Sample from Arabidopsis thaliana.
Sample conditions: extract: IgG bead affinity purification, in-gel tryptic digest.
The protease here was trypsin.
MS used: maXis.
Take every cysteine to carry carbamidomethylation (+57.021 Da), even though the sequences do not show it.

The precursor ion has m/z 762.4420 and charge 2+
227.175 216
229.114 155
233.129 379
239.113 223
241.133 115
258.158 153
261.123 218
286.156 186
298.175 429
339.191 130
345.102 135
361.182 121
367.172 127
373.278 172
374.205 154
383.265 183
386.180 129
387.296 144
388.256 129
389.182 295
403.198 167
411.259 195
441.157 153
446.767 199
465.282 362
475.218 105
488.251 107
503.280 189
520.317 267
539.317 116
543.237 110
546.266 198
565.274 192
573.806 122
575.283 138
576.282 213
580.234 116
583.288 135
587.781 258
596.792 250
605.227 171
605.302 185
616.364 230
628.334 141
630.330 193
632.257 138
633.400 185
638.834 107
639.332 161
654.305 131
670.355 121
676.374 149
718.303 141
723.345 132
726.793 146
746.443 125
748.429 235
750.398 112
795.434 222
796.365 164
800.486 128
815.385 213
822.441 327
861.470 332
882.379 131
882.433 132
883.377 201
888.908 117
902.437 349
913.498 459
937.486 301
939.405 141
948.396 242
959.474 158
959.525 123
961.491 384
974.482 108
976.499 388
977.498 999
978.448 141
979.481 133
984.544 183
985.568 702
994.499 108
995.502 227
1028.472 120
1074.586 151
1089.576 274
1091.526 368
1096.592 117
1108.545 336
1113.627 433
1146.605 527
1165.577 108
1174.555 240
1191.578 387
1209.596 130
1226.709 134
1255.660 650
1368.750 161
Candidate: SPLLQGQALLDLQK
Conf.: 90%
Chemical formula: C68H118N18O21
Monoisotopic mass: 1522.8719 Da
Precursor mass error: -1.6 ppm
Share of listed intensity explained: 15%
Backbone bonds with an ion: 8 of 13
Peak annotations: b3 at 298.175; a4 at 383.265; y3 at 388.256; b4 at 411.259; y4 at 503.280; b5 at 539.317; y5 at 616.364; b8 at 795.434; y7 at 800.486; y9 at 985.568; y10-NH3 at 1096.592; y10 at 1113.627; y11 at 1226.709
Likely co-fragmented peptide: IITHPNFNGNTLDNDIMLIK [z=3] - b2 at 227.175; y3 at 373.278; b4 at 465.282; b6 at 676.374; b8 at 937.486; y9 at 1074.586; b10 at 1108.545; b11 at 1209.596